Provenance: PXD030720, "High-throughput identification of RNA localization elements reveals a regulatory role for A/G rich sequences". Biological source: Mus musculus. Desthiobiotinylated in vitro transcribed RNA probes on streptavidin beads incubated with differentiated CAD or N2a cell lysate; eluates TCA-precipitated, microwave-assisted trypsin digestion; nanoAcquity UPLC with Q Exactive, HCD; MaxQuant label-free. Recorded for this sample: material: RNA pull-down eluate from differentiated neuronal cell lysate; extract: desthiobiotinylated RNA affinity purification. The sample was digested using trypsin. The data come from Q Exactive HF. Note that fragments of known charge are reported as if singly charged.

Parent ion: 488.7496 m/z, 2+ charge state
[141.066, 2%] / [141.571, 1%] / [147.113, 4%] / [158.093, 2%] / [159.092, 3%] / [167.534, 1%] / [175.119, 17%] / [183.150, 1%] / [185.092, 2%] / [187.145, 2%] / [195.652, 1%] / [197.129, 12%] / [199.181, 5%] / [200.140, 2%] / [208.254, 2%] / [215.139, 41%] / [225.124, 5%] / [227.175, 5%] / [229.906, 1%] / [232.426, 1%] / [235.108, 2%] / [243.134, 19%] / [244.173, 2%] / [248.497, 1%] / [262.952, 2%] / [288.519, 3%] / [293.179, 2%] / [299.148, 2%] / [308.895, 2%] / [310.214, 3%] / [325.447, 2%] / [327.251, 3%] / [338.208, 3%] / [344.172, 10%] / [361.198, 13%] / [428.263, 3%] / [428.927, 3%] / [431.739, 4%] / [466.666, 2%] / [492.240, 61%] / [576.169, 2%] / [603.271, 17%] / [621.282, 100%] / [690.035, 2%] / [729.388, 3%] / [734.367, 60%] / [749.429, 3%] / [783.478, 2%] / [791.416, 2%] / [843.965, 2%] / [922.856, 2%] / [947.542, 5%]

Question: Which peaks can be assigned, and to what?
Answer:
m/z 621.28: y(4)
m/z 492.24: y(3)
m/z 734.37: y(5)
m/z 215.14: a(2)
m/z 243.13: b(2)
m/z 175.12: y(1)
m/z 603.27: y(4)-H2O
m/z 361.20: y(2)
m/z 344.17: y(2)-NH3
m/z 225.12: b(2)-H2O
m/z 199.18: int LI-CO
m/z 227.18: int LI
m/z 159.09: W immonium
m/z 338.21: b(3)-H2O
m/z 158.09: y(1)-NH3

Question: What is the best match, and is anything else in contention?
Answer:
  ELIEMWR, probability 99%

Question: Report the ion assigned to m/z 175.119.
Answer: m/z 175.119 is y(1): the last residue (R), charge 1+.

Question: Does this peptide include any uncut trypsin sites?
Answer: It has none.

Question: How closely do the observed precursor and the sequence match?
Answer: Calc. m/z 488.7497, error -0.1 ppm.